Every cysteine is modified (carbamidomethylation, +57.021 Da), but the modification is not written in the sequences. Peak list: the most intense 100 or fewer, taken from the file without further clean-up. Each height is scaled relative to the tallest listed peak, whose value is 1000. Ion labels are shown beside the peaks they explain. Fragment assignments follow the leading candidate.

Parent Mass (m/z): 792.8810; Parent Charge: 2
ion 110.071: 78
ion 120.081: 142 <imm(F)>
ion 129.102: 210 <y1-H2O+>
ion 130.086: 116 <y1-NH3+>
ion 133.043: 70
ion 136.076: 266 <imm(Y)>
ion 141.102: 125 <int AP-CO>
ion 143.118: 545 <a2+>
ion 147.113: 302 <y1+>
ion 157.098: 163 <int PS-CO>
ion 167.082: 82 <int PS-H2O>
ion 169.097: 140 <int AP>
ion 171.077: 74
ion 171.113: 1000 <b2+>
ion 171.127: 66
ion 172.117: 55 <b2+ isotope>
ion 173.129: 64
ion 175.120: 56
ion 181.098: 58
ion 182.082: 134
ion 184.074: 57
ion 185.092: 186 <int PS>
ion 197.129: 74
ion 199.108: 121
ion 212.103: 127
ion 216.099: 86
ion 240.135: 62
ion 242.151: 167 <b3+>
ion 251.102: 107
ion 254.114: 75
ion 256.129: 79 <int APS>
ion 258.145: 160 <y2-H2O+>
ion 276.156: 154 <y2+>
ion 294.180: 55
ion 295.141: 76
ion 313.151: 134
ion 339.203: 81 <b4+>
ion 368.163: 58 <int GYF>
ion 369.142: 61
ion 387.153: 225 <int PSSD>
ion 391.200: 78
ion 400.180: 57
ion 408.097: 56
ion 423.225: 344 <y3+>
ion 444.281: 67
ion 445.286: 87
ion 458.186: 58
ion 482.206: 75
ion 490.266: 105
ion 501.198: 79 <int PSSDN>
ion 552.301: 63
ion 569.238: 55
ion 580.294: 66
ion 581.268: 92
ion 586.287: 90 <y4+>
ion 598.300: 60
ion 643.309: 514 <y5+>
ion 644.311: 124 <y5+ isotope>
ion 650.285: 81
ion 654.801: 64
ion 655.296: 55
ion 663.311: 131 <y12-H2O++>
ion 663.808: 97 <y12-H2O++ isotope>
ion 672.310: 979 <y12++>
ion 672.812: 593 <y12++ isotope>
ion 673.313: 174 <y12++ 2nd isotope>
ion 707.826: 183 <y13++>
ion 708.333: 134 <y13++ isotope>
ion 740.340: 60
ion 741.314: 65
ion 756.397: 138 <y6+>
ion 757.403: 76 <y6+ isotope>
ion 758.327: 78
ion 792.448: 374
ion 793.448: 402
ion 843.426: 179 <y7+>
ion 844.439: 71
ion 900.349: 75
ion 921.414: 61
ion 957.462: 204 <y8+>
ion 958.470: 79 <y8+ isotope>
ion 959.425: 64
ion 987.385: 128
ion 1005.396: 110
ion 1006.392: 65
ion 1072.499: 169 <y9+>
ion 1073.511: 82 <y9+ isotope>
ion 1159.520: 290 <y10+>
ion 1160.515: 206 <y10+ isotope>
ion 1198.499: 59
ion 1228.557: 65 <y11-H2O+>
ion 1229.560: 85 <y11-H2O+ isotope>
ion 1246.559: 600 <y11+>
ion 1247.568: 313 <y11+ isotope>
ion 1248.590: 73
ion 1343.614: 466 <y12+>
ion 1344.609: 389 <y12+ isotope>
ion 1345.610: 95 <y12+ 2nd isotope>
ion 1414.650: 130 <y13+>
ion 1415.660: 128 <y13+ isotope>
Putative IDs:
1. AVAPSSDNSIGYFEK (0.99)
Modified residues: none
Chemical formula: C70H105N17O25
Monoisotopic mass: 1583.7468 Da
Matched intensity: 72%
Backbone bonds with an ion: 13 of 14
Neutral mass: 1583.747 Da
Cleavage: one end was not made by the enzyme

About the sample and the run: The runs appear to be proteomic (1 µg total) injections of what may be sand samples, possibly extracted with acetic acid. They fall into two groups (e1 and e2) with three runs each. The protease here was trypsin. How were the ions fragmented? By HCD.